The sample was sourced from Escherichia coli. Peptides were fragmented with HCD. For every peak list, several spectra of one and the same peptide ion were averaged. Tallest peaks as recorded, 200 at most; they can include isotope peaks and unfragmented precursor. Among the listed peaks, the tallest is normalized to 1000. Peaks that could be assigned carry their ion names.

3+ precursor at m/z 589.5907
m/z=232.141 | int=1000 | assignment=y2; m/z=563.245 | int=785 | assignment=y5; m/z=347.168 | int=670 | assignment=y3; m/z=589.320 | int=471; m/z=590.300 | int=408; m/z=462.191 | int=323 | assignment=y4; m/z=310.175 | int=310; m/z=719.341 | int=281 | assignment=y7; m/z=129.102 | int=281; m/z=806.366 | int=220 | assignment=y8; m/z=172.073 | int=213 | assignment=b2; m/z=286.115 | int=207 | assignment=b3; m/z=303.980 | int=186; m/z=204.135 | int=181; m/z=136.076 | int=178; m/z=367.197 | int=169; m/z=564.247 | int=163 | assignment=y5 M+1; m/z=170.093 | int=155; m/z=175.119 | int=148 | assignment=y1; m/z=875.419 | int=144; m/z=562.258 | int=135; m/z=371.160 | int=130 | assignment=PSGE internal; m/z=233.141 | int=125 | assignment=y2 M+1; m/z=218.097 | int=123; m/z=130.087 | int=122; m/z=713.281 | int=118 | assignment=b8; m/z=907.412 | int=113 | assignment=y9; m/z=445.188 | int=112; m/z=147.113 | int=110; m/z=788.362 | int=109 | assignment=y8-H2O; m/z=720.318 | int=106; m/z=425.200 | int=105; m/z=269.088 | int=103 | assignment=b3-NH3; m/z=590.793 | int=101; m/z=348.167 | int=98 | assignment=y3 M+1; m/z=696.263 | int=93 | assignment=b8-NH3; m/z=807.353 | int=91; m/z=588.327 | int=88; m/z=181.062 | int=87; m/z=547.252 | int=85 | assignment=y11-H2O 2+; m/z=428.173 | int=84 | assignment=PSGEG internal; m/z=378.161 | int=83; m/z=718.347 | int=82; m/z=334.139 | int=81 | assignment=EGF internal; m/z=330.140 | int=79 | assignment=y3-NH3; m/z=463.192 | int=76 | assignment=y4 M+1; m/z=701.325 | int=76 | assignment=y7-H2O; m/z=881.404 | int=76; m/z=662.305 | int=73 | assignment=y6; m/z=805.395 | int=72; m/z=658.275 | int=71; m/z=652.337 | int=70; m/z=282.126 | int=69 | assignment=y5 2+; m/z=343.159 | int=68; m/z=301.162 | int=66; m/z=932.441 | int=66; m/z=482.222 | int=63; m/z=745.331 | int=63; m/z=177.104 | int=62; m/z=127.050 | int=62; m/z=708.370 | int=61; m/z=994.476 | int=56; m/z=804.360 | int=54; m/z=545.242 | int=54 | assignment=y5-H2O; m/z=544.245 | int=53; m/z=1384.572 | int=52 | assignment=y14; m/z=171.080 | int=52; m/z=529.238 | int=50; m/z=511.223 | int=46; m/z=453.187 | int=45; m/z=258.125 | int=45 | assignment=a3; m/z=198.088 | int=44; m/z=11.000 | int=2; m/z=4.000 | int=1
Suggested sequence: NGNPSGEGFTSGVTN(+0.98)N(+0.98)GR
Certainty: very high, 99%
Modified residues: deamidation on N15 and deamidation on N16
Chemical formula: C70H107N23O31
Share of listed intensity explained: 53%
Bonds covered: 13 of 17
From protein: Outer membrane porin C (ompC, P06996)
Protein positions: 174-191
Protein's organism: Escherichia coli
Residues the ladder does not order: N1-G2, S5-G8